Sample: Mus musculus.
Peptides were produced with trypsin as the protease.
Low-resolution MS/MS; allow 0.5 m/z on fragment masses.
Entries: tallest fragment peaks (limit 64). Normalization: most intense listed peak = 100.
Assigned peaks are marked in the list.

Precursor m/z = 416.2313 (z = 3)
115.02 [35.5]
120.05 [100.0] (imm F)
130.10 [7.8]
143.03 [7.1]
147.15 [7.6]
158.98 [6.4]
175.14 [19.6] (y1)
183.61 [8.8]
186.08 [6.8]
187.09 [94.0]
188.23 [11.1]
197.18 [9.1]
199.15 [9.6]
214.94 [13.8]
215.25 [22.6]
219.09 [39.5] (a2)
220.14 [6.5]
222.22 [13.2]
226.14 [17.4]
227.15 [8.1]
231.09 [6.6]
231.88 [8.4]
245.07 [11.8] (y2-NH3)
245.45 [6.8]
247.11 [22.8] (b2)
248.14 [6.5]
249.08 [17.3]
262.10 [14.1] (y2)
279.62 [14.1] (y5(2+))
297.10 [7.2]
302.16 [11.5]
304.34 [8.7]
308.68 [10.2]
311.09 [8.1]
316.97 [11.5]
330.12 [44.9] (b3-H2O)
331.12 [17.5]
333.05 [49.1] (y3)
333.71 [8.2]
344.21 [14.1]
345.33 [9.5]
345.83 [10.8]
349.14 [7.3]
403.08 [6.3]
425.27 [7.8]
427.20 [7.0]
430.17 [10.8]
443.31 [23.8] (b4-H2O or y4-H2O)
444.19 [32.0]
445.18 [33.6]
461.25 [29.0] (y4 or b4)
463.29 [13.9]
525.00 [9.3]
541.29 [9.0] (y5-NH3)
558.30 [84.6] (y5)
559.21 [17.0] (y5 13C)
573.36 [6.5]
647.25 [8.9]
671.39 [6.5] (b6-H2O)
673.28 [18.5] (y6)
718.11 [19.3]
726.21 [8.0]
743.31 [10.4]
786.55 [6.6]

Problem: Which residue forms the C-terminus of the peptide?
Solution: That is arginine (R).

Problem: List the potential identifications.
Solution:
#1 VFTLLDPQASR: 99%

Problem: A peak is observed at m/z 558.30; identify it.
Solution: It is y5 at m/z 558.30: the last 5 residues (PQASR), charge 1+.

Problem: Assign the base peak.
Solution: m/z 120.05 = imm F; the immonium ion of phenylalanine.

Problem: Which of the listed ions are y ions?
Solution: y1, y2, y3, y5 and y6.